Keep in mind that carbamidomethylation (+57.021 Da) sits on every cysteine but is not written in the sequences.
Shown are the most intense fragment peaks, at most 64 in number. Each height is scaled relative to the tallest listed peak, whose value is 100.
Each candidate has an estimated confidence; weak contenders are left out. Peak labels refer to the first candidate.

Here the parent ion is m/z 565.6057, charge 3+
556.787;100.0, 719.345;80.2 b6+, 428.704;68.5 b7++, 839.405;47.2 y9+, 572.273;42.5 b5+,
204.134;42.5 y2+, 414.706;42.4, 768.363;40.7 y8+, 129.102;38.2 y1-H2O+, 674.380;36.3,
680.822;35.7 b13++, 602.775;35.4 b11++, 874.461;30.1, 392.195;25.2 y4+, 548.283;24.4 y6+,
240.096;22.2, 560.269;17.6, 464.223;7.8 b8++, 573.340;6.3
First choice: QRGTEFHAGYGVGMGK (very high)
Modified residues: none
Molecular formula: C73H111N23O22S
Theoretical neutral mass: 1693.7995 Da
Error: -2.5 ppm
Share of listed intensity explained: 66%
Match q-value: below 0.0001
Organism: Pseudomonas putida
Order taken from the database: Q1-E5, G9-Y10, G15-K16

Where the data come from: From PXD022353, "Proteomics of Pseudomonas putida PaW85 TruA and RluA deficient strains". The sample derives from Pseudomonas putida KT2440. The sample: strain: PaW85 (KT2440 isogenic); material: whole cells; genotype: rluA deletion; medium: M9 glucose + casamino acids; time: mid-log phase. The proteins underwent trypsin digestion. Spectrometer: LTQ Orbitrap XL.